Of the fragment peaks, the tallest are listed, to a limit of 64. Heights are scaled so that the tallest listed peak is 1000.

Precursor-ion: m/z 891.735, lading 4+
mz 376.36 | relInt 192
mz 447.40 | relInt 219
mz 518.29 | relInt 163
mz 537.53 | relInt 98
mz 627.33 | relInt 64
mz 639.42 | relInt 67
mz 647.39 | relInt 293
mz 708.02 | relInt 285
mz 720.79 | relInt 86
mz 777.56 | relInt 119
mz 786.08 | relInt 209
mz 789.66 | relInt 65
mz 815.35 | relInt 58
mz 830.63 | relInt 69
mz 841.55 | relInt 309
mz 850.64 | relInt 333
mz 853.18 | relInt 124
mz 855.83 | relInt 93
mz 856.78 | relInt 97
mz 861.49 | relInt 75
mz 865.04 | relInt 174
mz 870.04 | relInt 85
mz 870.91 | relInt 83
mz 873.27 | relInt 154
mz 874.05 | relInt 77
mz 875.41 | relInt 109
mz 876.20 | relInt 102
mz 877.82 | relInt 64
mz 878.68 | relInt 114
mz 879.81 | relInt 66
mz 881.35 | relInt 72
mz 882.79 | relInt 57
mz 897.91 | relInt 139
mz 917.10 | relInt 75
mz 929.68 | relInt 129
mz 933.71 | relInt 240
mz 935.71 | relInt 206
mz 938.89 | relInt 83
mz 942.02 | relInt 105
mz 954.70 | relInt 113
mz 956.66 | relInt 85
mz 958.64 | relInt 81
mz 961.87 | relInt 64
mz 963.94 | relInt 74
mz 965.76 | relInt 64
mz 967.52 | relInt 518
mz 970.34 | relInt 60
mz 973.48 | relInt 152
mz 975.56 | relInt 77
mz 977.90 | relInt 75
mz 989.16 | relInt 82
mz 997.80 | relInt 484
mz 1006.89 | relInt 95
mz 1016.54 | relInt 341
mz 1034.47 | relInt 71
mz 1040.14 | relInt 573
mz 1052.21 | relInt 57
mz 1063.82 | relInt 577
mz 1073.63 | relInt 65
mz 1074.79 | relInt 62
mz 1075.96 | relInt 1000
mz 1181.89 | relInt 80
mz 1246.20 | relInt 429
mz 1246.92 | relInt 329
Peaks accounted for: 376.36 y1, 447.40 y2, 518.29 y3, 647.39 y4, 861.49 y6, 1073.63 y8, 537.53 y8^2, 708.02 y11^2, 786.08 y12^2, 942.02 y15^2, 639.42 b9^2, 777.56 b11^2, 841.55 b12^2, 897.91 b13^2, 933.71 b14^2, 997.80 b15^2, 1075.96 b16^2, 1181.89 b18^2, 1246.20 b19^2, 935.71 b22^3, 1016.54 b24^3, 1040.14 b25^3, 1063.82 b26^3, 958.64 y7-H2O, 973.48 b23^3 or a7
Possible identities:
* (+229.16)-THLYGSLLYYLQIAQRPDEPDTLEAAK(+229.16) (very strong, 99%)
Modifications: a TMT 6/10/11-plex tag on the N-terminus and a TMT 6/10/11-plex tag on K27; Chemical formula: C157[13C]8H257N37[15N]2O48; Intensity explained: 60%; From protein: Nuclear pore complex protein Nup205 (NUP205, Q92621); Measured neutral mass: 3562.911 Da

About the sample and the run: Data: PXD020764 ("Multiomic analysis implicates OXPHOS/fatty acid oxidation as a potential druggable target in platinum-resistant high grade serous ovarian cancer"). The sample under study is from Homo sapiens. Experimental condition: material: cells; health: high grade serous ovarian cancer; extract: acetyl-lysine peptide enrichment (acetylome); multiplexed conditions: cell line pairs (platinum-sensitive and resistant), carboplatin 8 h, 24 h or vehicle, plus bridge channel. Protease for the digest: trypsin. Mass spectrometer Orbitrap Fusion, fragmentation CID. Fragment tolerance: 0.5 m/z.